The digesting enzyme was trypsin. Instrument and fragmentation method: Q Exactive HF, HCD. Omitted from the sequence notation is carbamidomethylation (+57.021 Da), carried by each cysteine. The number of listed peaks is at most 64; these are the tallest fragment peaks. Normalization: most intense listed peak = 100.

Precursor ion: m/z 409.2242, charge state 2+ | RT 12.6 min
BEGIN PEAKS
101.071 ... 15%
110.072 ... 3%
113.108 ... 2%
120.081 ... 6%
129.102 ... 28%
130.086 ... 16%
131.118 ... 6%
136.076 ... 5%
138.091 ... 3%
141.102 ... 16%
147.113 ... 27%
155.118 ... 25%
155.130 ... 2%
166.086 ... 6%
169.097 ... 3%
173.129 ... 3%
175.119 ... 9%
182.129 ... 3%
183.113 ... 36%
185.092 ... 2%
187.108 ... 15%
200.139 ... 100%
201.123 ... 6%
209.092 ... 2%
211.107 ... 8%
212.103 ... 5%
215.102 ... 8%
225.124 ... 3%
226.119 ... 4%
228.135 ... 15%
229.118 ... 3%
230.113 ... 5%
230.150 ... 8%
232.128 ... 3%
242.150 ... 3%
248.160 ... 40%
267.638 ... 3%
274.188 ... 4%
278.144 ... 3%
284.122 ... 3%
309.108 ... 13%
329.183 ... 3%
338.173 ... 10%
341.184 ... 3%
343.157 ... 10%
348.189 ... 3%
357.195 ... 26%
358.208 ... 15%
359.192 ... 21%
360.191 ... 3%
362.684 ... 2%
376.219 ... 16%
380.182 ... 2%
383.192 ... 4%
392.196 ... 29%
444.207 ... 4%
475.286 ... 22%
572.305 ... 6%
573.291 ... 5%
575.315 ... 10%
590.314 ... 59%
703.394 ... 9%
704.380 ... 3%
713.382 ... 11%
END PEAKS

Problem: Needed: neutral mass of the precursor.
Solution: Applying (m/z − 1.00728) × 2 yields 816.434 Da.

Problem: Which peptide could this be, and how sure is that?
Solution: {"NLDVQTK": "99%"}

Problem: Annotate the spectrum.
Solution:
imm(Q)	101.071
y1-H2O	129.102
y1-NH3	130.086
y1	147.113
int(DV-CO)	187.108
a2	200.139
int(LD-CO)	201.123
b2-NH3	211.107
int(QT-H2O)	212.103
int(DV)	215.102
b2	228.135
int(LD)	229.118
int(QT)	230.113
y2-H2O	230.150
y2	248.160
int(VQT)	329.183
b3	343.157
y3-H2O	358.208
y3-NH3	359.192
y3	376.219
int(DVQT)	444.207
y4	475.286
y5-H2O	572.305
y5-NH3	573.291
y5	590.314
y6	703.394

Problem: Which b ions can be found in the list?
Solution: b2 and b3.

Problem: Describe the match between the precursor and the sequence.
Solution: Compared with the calculated m/z (409.2243), the error amounts to -0.3 ppm.

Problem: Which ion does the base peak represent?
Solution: m/z 200.139 is due to a2, that is, the first 2 residues (NL), charge 1+, minus CO.

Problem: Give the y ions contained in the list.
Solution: y1, y2, y3, y4, y5 and y6.